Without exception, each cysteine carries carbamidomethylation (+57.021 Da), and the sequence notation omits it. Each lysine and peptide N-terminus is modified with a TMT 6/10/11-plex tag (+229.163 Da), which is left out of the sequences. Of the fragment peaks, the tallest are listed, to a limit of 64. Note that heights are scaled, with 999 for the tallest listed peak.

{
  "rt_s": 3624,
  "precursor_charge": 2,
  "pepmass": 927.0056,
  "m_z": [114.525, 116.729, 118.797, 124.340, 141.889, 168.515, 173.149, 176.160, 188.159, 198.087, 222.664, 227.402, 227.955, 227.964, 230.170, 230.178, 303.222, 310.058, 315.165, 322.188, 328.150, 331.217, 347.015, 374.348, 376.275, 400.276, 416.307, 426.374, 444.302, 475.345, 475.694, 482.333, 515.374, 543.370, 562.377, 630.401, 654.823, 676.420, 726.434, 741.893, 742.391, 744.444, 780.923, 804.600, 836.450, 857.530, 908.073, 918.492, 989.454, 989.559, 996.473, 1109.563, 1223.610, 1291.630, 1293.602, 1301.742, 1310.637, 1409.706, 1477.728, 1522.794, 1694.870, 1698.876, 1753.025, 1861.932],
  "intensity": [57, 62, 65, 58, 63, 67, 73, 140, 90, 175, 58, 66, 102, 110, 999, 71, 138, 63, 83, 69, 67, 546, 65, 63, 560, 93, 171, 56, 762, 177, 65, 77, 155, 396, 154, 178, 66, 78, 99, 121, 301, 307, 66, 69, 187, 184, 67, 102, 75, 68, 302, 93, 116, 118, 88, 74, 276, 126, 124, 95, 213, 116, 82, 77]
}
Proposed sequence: TLVSNLCCNSVK
P(correct): 0.99
Alternative assignments: none in contention
Modified residues: only the fixed ones; Calculated monoisotopic mass: 1851.9952 Da; Backbone bonds with an ion: 11 of 11; Protein match: Lethal (3) 80Fj, isoform A (l(3)80Fj, Q7PLL6); Protein positions: 560-571; Protein's organism: Drosophila melanogaster; Order not shown by the fragments: none
Assignments: 230.170 tag ion, 444.302 b2, 376.275 y1, 331.217 b1, 543.370 b3, 744.444 b5, 996.473 y6, 1310.637 y9, 836.450 y5, 857.530 b6, 630.401 b4, 475.345 y2, 416.307 a2, 515.374 a3, 562.377 y3, 303.222 a1, 1409.706 y10, 1477.728 b11, 1291.630 b9, 1223.610 y8, 918.492 parent-NH3 2+, 726.434 b5-H2O, 1522.794 y11, 1109.563 y7, 1293.602 y9-NH3, 315.165 SNL internal, 676.420 y4

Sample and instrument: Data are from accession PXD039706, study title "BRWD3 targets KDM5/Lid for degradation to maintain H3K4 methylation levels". The sample originates from Drosophila melanogaster. Experimental condition: material: embryos; time: 18-24 h after egg laying; extract: anti-HA immunoprecipitation; mixed conditions: BRWD3-HA IP and Oregon-R control IP, 3 replicates each. Peptides were generated by digestion with trypsin. Note that the data were acquired on Orbitrap Fusion with HCD fragmentation.